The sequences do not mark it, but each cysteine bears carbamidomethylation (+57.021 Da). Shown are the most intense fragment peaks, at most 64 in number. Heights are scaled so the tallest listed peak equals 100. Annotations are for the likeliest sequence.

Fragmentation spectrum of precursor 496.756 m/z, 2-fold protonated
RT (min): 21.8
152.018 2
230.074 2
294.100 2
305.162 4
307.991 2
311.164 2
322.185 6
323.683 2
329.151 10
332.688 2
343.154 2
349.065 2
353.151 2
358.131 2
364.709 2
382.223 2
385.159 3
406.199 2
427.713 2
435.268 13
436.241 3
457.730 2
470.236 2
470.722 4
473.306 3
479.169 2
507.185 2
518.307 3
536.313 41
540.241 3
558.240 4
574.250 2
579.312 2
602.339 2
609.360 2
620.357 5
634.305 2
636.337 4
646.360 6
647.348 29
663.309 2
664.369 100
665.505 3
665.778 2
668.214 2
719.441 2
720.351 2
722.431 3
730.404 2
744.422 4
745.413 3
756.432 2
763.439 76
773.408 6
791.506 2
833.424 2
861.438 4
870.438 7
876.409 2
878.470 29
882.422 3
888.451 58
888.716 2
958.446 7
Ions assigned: 230.07 (b2); 305.16 (y2-NH3); 322.19 (y2); 323.68 (y5-H2O^2+); 332.69 (y5^2+); 382.22 (y6^2+); 435.27 (y3); 518.31 (y4-H2O); 536.31 (y4); 540.24 (b5-H2O); 558.24 (b5); 646.36 (y5-H2O); 647.35 (y5-NH3); 664.37 (y5); 763.44 (y6); 861.44 (y7-NH3); 878.47 (y7)
Call: NDVQTIFR
Match confidence: 0.99
Other candidates: n/a
Modified residues: none
Theoretical neutral mass: 991.5087 Da
Backbone bonds with an ion: 6 of 7
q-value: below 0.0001

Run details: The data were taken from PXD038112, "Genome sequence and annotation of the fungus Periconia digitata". The sample comes from Periconia digitata. The proteins were cleaved with trypsin. MS instrument: timsTOF Pro.